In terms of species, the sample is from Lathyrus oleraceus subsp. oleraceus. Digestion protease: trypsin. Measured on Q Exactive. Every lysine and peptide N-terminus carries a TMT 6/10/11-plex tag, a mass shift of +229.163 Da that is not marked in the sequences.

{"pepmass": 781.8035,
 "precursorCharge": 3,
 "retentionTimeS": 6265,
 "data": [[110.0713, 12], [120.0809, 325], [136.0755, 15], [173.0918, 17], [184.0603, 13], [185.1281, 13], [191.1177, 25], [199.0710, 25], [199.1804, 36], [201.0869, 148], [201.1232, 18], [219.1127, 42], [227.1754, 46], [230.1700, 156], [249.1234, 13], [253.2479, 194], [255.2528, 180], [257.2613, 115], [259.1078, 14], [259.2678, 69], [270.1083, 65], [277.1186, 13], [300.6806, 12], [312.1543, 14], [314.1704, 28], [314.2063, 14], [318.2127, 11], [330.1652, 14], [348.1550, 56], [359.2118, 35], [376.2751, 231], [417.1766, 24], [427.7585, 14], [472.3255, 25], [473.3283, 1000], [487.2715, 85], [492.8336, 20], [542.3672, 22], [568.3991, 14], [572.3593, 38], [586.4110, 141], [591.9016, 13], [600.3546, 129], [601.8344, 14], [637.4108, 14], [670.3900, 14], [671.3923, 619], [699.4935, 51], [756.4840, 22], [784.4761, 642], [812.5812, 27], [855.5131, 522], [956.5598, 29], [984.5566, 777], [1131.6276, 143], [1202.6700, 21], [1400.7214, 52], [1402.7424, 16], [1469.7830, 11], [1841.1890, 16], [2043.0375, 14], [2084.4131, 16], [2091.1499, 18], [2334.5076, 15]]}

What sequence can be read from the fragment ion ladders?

The precursor appears at m/z 781.8035 with charge 3+; its neutral mass is 2342.389 Da.

y series read C-terminus first; origin at water plus a proton (19.018):
y1 376.2751: +357.2573 = K(+229.16)
y2 473.3283: +97.0532 = P
y3 586.4110: +113.0827 = L/I
y4 699.4935: +113.0825 = L/I
y5 812.5812: +113.0877 = L/I
Taking the last y ion from MH+ leaves 1530.81 = residues not identified by this step

Reading from the N-terminal end, the b series starts at a proton (1.007):
b1 359.2118: +358.2045 = E with the terminal +229.16
b2 487.2715: +128.0597 = Q
b3 600.3546: +113.0831 = L/I
b4 671.3923: +71.0377 = A
b5 784.4761: +113.0838 = L/I
b6 855.5131: +71.0370 = A
b7 984.5566: +129.0435 = E
b8 1131.6276: +147.0710 = F
b9 1202.6700: +71.0424 = A

Between the cleavages of b 1202.6700 and y 812.5812, by the precursor mass: 329.15 = residues not identified by this step

Putting the steps together: EQLALAEFA(329.15 Da)LLLPK. This is not a full sequence. L = Leu or Ile.

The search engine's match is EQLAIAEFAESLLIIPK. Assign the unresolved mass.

Gap 329.15 -> ESL (329.159)
Whole peptide: calculated 2342.387 Da, measured 2342.389.

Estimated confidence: near certain
Peak identities: 120.0809 is immonium F, 173.0918 is AE-CO internal, 185.1281 is LA internal, 191.1177 is FA-CO internal, 199.1804 is LL-CO internal, 201.0869 is AE internal, 201.1232 is SL internal, 219.1127 is FA internal, 227.1754 is LL internal, 230.1700 is whole tag, 249.1234 is EF-CO internal, 259.1078 is EF-H2O internal, 277.1186 is EF internal, 312.1543 is ESL-H2O internal, 314.1704 is IAE internal, 314.2063 is SLL internal, 330.1652 is ESL internal, 348.1550 is AEF internal, 359.2118 is b1, 376.2751 is y1, 473.3283 is y2, 487.2715 is b2, 568.3991 is y3-H2O, 572.3593 is a3, 586.4110 is y3, 600.3546 is b3, 671.3923 is b4, 699.4935 is y4, 756.4840 is a5, 784.4761 is b5, 812.5812 is y5, 855.5131 is b6, 956.5598 is a7, 984.5566 is b7, 1131.6276 is b8, 1202.6700 is b9, 1400.7214 is b11-H2O